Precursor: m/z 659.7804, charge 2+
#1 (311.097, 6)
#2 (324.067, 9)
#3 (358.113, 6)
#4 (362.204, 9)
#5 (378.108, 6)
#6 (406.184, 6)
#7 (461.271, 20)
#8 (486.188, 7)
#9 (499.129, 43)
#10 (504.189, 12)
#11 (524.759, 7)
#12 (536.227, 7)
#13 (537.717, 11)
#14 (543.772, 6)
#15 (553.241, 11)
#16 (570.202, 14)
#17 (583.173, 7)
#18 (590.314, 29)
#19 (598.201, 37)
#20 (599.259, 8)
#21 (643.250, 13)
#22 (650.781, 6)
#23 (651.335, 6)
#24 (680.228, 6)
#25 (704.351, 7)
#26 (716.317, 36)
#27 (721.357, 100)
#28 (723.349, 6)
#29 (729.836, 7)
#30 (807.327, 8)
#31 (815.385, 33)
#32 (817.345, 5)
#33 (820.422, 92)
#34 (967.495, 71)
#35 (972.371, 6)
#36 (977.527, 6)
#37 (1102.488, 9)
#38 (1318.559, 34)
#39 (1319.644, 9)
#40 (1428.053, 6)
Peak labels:
mz,ion
362.204,y3
461.271,y4
590.314,y5
721.357,y6
820.422,y7
967.495,y8
499.129,b3
598.201,b4
324.067,a2
570.202,a4
Suggested sequence: C(cys)EFVMEVTNK
Estimated confidence: 85%
Runners-up: -
Modified residues: cysteinylation on C1 | Calculated mass: 1317.5403 Da | Precursor mass error: +4.5 ppm | Bonds covered: 6 of 9 | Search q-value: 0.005 | Protein match: UTP--glucose-1-phosphate uridylyltransferase (UGP2, Q16851) | Residues: 276-285 | Observed mass: 1317.546 Da

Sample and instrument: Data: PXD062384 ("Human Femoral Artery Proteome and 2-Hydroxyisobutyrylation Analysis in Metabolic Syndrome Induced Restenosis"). Sampled organism(s): Homo sapiens. Protein digestion was performed with trypsin. The mass spectrometer was timsTOF Pro. Fragments with a clear isotope pattern were recalculated as singly charged ions.